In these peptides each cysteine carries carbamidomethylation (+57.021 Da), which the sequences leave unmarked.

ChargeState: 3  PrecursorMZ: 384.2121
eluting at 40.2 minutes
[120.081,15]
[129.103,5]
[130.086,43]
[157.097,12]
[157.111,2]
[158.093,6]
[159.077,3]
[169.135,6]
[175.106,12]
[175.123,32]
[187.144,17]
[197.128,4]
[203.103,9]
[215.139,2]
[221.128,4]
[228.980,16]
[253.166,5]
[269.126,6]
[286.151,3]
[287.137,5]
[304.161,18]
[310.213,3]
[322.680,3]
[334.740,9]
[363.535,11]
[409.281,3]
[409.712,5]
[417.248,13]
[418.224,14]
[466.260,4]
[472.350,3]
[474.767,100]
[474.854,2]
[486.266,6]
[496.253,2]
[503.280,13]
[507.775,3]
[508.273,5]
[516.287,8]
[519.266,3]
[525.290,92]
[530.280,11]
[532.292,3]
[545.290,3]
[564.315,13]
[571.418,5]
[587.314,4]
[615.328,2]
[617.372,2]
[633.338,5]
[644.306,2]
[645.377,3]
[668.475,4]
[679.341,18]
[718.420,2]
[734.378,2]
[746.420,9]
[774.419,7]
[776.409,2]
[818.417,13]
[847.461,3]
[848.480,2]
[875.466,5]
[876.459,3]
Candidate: TTIRDFLER
Confidence: 0.99
Mods: none
Elemental formula: C50H83N15O16
Precursor mass error: +0.2 ppm
Bond coverage: 7 of 8
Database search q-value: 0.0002
Neutral mass: 1149.614 Da
Fragment assignments:
ion	m/z
y7^2	474.767
y8^2	525.290
y2	304.161
y5	679.341
TI-28 internal	187.144
F immonium	120.081
y6^2	418.224
y4	564.315
y6-17	818.417
y3	417.248
a2	175.106
b2	203.103
y8-18^2	516.287
TIRD internal	486.266
y1-17	158.093
y2-17	287.137
y6-17^2	409.712
TI-18 internal	197.128
b5	587.314
b7	847.461
y2-18	286.151
b6	734.378
TI internal	215.139

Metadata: Sample details: organism: Metallosphaera javensis; material: whole cells; treatment: none (host monoculture). Cleaved with trypsin. Instrument: Orbitrap Exploris 480, HCD.